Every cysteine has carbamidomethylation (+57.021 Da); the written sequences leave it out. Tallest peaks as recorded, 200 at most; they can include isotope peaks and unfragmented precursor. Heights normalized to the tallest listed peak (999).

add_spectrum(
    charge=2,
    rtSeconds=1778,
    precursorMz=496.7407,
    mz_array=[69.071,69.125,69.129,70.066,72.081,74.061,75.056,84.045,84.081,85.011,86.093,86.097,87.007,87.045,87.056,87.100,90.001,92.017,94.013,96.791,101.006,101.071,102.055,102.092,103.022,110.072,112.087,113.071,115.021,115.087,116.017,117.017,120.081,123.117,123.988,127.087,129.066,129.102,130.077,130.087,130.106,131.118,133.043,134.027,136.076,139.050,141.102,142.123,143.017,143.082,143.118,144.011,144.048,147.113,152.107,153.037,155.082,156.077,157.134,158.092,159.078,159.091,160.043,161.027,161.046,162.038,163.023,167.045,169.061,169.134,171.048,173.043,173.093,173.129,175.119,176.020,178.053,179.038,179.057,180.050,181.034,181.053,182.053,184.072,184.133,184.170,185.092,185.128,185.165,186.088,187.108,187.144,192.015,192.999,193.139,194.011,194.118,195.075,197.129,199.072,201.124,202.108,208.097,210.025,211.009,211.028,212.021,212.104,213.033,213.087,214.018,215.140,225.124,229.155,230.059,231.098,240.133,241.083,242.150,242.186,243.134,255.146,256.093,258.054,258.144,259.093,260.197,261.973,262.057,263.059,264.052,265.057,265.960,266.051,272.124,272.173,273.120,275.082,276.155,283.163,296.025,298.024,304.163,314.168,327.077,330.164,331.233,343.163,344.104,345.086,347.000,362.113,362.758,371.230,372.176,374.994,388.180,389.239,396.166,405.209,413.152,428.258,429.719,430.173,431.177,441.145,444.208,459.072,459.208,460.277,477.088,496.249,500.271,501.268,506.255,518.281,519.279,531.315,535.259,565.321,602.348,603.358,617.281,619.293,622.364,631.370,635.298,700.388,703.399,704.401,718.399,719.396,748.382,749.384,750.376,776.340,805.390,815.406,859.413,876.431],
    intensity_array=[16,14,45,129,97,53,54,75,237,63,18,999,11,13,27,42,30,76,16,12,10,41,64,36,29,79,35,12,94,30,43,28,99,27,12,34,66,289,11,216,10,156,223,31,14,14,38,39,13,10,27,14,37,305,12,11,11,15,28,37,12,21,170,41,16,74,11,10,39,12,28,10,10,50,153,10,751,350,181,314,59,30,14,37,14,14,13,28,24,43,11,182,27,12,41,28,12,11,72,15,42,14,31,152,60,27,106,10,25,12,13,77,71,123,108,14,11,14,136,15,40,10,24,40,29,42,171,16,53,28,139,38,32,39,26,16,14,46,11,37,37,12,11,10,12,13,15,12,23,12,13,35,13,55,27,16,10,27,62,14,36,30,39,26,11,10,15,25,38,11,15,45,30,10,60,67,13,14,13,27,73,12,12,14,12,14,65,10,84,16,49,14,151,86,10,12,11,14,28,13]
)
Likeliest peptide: CNSLEEIK - fairly confident, 85%
Modified residues: only the fixed ones
Elemental formula: C40H69N11O16S
Theoretical neutral mass: 991.4644 Da
Precursor mass error: +2.4 ppm
Matched intensity: 29%
Bond coverage: 6 of 7
Neutral mass: 991.467 Da
Residues whose order the peaks leave open: C1-N2
Ions assigned: immonium L/I 86.097, y1 147.113, y1-H2O 129.102, immonium K-NH3 84.081, a1 133.043, y1-NH3 130.087, y2 260.197, immonium E-H2O 84.045, y4 518.281, immonium E 102.055, y3-H2O 371.230, y6 718.399, b2 275.082, b2-NH3 258.054, int SLEE 459.208, b3 362.113, y4-H2O 500.271, y3 389.239, immonium N 87.056, int LEE 372.176, b3-H2O 344.104, int NSLE 444.208, y2-H2O 242.186, y5 631.370, y6 isotope 719.396, int SLE 330.164, b3-NH3 345.086, y1-H2O isotope 130.106, y6-H2O 700.388

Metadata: Synaptic plasma membrane treated with octylglucoside; chloroform/methanol precipitation; MPEX PTS-soluble and insoluble fractions; reduction, alkylation, trypsin digestion; C18 cleanup; Easy nLC1000 with Q Exactive Plus; Mascot search against rat SwissProt. The sample: organism: Rattus norvegicus. Enzyme used for proteolysis: trypsin. Spectra were acquired by HCD fragmentation.